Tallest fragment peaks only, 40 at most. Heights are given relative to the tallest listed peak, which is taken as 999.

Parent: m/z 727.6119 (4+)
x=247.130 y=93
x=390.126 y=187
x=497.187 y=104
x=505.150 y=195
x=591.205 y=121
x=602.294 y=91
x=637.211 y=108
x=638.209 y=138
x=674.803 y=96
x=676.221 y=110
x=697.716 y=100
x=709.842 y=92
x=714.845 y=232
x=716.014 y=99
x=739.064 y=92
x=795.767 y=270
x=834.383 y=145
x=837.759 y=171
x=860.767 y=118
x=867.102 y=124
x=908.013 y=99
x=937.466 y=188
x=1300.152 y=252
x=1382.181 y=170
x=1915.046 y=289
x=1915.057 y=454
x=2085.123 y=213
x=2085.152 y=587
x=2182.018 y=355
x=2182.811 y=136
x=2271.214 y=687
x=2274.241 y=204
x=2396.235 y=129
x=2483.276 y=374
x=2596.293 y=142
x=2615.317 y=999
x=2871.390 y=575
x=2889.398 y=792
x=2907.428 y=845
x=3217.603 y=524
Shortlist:
#1 EYDDNGEGITIFRPLHLANK(+86.04)FEDK (30%)
Precursor neutral mass: 2906.418 Da
Peaks accounted for: [(390.126, "b_3-18"), (637.211, "b_5"), (676.221, "b_6-18"), (937.466, "y_7"), (1915.046, "y_15"), (2085.152, "y_17"), (2271.214, "y_19"), (2483.276, "y_21-17"), (2615.317, "y_22"), (2907.428, "parent")]

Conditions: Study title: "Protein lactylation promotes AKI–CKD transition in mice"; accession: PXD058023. Species sampled: Mus musculus. Recorded for this sample: material: kidney. Cleavage enzyme: trypsin. MS instrument: timsTOF Pro. Fragment m/z values are singly charged equivalents where a charge could be assigned, and as recorded otherwise.